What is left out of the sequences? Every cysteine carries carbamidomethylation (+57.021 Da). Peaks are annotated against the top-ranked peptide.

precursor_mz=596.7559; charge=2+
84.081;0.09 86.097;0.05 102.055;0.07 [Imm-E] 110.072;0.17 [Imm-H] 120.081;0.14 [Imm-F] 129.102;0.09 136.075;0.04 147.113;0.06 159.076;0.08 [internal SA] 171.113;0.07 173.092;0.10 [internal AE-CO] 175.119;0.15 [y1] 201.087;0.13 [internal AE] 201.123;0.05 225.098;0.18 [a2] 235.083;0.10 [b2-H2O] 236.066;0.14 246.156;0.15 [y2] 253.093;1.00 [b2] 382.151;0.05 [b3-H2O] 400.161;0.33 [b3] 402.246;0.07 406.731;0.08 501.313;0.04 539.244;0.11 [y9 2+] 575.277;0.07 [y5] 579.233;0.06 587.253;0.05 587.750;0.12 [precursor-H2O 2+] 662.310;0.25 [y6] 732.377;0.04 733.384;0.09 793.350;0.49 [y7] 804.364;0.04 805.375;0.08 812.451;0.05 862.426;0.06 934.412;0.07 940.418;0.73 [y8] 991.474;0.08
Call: DHFMSAEEAR 0.99
Modified residues: none
Elemental formula: C49H73N15O18S
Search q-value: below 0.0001
Neutral mass: 1191.497 Da
Residues the ladder does not order: A6-E8

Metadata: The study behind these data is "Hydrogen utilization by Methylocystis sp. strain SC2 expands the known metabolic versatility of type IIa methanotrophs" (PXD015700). In terms of species, the sample is from Methylocystis hydrogenophila. Recorded for this sample: strain: SC2; material: cells. Protein cleavage by trypsin. Acquired on Q Exactive.